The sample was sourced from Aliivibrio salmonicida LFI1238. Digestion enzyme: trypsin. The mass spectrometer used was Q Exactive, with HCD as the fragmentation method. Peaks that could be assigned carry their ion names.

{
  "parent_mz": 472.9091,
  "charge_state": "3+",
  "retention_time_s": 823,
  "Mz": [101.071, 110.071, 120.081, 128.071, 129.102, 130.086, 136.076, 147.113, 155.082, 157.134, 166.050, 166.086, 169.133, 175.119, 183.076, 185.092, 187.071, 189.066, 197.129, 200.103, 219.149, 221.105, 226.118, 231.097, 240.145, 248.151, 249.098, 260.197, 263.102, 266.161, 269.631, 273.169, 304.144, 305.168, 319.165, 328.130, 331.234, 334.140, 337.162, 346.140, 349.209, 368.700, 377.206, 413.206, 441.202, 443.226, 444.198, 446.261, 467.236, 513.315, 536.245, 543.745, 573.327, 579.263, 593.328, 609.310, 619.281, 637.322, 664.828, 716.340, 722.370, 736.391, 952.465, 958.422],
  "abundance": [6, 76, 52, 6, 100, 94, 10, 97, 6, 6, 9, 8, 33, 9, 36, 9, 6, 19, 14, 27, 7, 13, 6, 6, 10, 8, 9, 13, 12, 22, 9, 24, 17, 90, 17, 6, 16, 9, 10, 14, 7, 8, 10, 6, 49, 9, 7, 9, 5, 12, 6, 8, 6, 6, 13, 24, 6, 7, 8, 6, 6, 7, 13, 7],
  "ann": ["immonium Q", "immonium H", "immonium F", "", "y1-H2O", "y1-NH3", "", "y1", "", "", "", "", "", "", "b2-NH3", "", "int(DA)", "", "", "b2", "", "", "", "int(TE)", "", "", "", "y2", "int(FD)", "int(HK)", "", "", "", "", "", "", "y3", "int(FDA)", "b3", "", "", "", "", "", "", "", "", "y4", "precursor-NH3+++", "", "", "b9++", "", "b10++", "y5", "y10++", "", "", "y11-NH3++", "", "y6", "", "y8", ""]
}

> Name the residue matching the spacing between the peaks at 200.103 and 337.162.
Delta = 137.059; match: histidine (H) (residue mass 137.059).

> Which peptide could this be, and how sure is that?
1. AQHKTEEFDAIK (0.99)

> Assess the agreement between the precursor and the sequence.
Computed m/z 472.9088, giving +0.7 ppm error.